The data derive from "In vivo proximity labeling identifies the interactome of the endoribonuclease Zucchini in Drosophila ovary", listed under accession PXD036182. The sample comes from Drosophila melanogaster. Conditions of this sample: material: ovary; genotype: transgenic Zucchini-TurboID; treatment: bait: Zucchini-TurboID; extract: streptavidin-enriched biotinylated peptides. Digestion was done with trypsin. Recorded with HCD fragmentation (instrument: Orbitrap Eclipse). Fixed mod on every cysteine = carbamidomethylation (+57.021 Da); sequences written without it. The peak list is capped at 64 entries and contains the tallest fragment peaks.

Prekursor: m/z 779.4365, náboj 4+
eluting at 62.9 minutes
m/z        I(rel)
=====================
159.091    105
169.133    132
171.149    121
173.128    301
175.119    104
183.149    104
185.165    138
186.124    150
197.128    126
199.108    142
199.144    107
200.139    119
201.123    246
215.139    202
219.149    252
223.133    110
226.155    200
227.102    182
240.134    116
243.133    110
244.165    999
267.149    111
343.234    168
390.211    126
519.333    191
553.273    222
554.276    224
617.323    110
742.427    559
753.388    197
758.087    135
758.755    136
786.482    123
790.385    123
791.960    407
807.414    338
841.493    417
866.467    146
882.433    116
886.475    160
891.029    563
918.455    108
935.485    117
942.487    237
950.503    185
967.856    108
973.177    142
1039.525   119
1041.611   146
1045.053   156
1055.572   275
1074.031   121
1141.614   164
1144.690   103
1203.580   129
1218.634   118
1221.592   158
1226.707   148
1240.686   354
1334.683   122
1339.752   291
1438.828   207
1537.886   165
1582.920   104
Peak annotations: y2-18 = 226.155, y2 = 244.165, a2 = 267.149, y3 = 343.234, y14^2+ = 742.427, b7-17 = 790.385, y15^2+ = 791.960, b7 = 807.414, y16^2+ = 841.493, b17-18^2+ = 886.475, y17^2+ = 891.029, y20^2+ = 1041.611, b11-18 = 1203.580, b11 = 1221.592, y11 = 1226.707, b12 = 1334.683, y15 = 1582.920
Suggested sequence: FFKAANQPESTIVVVGTVTDDARLLVVPK
ID confidence: probable
Mods: none
Formula: C142H232N36O42
Explained intensity: 39%
Bond coverage: 10 of 28
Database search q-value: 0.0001
Measured neutral mass: 3113.717 Da
Residues whose order the peaks leave open: F1-Q7, P8-E9, S10-T11, G16-V18, T19-V26, P28-K29